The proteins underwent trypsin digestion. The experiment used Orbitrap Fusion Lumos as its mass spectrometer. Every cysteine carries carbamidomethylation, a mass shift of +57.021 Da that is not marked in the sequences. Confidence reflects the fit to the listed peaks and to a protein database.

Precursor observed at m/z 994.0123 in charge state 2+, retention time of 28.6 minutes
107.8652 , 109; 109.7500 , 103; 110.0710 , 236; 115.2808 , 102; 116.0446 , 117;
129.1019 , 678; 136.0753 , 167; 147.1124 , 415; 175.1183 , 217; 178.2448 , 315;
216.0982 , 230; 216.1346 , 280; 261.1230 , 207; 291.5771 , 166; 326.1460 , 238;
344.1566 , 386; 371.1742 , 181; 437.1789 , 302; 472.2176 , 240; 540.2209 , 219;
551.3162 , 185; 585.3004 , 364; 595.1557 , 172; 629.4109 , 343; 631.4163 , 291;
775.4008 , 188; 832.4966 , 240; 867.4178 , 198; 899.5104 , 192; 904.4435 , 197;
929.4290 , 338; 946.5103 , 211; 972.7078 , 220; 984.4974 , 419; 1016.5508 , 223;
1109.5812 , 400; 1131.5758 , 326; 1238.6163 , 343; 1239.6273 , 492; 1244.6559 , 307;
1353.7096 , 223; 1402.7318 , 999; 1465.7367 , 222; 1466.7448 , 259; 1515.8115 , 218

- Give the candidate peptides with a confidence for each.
  GASQQIGTIDQINEQTRK (prob. 0.99)

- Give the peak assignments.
  1402.7318: y12+
129.1019: y1-H2O+
147.1124: y1+
344.1566: b4+
585.3004: b6+
1131.5758: y9+
1244.6559: y10+
472.2176: b5+
326.1460: b4-H2O+
216.0982: b3+
1016.5508: y8+
1515.8115: y13+
775.4008: y6+

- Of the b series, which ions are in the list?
  b3, b4, b5 and b6.

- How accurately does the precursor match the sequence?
  Error in ppm: -1.5 (calculated m/z 994.0138).

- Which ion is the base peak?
  m/z 1402.7318: y12+, the last 12 residues (GTIDQINEQTRK), charge 1+.